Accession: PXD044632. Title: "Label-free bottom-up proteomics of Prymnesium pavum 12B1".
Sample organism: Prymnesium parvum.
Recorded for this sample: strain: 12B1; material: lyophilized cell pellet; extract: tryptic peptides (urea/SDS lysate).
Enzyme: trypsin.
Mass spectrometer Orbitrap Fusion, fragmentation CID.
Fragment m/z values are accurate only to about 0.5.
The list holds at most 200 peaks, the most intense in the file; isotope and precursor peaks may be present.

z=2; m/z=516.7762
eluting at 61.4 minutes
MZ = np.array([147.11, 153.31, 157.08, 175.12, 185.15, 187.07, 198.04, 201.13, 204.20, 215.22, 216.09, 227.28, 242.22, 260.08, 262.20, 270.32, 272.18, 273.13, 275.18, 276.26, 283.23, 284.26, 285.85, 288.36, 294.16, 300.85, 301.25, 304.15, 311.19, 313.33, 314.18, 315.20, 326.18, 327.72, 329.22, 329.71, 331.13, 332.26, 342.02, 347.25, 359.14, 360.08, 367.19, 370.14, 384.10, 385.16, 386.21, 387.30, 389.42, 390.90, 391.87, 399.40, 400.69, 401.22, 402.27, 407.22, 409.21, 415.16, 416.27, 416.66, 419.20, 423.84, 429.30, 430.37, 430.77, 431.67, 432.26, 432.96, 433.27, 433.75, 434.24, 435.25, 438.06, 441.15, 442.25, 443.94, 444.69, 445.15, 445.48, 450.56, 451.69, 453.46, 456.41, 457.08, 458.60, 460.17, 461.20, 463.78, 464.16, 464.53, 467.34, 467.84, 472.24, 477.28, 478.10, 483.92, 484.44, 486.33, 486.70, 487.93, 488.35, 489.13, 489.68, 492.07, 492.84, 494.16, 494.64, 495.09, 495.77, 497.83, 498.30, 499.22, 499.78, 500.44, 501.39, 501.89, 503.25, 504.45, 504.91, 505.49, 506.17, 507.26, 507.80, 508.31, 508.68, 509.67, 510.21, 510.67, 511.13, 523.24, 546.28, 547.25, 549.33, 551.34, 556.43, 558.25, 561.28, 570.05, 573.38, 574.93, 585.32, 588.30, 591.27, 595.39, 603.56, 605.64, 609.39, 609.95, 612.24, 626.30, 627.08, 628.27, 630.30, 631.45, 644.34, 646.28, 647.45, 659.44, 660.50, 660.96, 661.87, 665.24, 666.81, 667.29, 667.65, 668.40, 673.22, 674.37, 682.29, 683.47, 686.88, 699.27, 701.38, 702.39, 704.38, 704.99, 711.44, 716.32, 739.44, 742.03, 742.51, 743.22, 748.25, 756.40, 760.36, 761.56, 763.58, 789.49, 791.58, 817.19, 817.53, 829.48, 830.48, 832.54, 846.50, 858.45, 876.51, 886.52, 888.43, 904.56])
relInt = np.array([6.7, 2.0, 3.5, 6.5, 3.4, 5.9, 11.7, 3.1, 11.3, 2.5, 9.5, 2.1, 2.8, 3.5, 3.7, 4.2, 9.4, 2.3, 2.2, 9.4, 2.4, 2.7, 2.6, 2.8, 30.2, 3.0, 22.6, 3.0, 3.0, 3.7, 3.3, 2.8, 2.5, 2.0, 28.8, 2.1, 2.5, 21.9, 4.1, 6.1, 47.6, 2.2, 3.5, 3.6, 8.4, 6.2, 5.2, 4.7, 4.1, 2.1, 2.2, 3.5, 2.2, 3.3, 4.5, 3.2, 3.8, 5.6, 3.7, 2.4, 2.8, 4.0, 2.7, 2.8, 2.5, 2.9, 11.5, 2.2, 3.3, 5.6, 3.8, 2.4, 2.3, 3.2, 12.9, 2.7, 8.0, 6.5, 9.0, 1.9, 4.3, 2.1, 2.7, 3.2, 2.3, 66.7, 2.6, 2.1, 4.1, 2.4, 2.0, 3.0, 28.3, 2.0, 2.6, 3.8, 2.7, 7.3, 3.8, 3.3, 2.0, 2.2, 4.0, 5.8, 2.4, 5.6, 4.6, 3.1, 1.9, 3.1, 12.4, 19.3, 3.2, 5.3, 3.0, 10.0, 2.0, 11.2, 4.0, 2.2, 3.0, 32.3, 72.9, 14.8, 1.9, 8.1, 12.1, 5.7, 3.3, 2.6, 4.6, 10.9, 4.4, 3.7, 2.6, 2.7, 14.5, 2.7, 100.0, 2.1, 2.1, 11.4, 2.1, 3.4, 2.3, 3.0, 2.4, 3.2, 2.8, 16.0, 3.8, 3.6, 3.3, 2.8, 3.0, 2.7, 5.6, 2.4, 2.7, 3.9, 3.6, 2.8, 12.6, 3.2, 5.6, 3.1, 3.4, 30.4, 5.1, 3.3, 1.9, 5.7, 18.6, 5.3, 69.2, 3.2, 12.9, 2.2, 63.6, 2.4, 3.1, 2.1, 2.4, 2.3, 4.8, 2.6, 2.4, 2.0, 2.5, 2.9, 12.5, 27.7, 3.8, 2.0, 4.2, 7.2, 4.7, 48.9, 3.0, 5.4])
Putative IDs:
#1 GSAIMGALQGK - 99%
Modifications: none | Molecular formula: C43H77N13O14S | Share of listed intensity explained: 38% | Source protein: Syntaxin 6/10/61 N-terminal domain-containing protein (AB1Y20_006112, A0AB34J1N4) | Location: 120-130 | Taxon: Prymnesium parvum
Annotated peaks:
- 573.38: y6
- 507.80: precursor-18^2
- 704.38: y7
- 460.17: b5
- 886.52: b10
- 329.22: b4
- 829.48: b9
- 301.25: a4
- 332.26: y3
- 701.38: b8
- 442.25: b5-18
- 817.53: y8
- 198.04: b3-18
- 432.26: a5
- 588.30: b7
- 204.20: y2
- 216.09: b3
- 147.11: y1
- 702.39: b8 M+1
- 830.48: b9 M+1
- 311.19: b4-18
- 461.20: b5 M+1